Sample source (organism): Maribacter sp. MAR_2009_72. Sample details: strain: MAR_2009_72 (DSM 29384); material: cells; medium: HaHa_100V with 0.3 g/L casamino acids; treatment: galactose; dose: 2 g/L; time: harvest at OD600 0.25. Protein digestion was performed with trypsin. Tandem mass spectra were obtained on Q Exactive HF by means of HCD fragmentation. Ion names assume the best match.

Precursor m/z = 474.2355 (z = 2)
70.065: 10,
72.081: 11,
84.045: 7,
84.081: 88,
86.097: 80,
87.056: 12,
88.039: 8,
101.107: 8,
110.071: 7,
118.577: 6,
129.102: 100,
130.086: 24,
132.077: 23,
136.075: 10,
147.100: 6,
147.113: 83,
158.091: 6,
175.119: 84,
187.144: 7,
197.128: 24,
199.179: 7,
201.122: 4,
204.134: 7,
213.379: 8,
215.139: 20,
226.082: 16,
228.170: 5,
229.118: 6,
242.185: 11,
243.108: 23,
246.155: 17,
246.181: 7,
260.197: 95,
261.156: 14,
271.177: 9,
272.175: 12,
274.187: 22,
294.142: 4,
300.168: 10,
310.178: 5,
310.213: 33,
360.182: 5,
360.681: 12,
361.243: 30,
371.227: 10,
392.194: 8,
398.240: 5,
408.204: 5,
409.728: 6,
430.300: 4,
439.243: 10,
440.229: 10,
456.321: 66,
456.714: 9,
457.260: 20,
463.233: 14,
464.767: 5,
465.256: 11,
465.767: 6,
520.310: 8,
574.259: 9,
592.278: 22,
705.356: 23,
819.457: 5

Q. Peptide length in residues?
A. 9 residues long.

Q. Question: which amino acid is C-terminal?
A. It is lysine (K).

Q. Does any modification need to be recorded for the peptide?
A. Negative.

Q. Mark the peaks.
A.
147.113	y1
204.134	y2
261.156	y3
392.194	y4
463.233	y5
592.278	y6
705.356	y7
243.108	b2
129.102	y1-18
130.086	y1-17
574.259	y6-18
408.204	y8-18(2+)
226.082	b2-17
87.056	a1
84.045	imm(E-18)
84.081	imm(K-17)
86.097	imm(L/I)
101.107	imm(K)

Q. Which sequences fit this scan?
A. NQIEAMGGK (99%)

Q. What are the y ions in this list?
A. y1, y2, y3, y4, y5, y6 and y7.

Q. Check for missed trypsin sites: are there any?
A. No missed cleavages.